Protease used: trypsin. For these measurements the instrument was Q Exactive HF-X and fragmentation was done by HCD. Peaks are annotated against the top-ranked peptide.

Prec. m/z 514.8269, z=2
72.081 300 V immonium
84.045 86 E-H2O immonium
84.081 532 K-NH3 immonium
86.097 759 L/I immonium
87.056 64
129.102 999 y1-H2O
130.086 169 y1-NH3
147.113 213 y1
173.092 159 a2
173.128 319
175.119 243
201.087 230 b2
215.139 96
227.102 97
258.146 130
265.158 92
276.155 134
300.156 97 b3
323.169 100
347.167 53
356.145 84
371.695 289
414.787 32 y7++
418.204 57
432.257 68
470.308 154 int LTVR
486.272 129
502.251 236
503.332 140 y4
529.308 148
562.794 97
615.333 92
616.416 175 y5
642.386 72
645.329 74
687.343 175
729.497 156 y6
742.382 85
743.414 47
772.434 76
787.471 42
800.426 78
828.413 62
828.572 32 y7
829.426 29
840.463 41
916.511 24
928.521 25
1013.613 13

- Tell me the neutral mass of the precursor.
  Subtract 1.00728 from the m/z and multiply the result by 2: 1027.639 Da.

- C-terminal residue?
  Lysine, K.

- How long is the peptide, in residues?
  Its length is 9 residues.

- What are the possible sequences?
  1. EAVLLTVRK [99%]
Likely interfering peptide: RLTDSNLKIPEEK [z=3] - y2 276.155, y4 502.251, y5 615.333, b6 687.343, b7 800.426, b8 928.521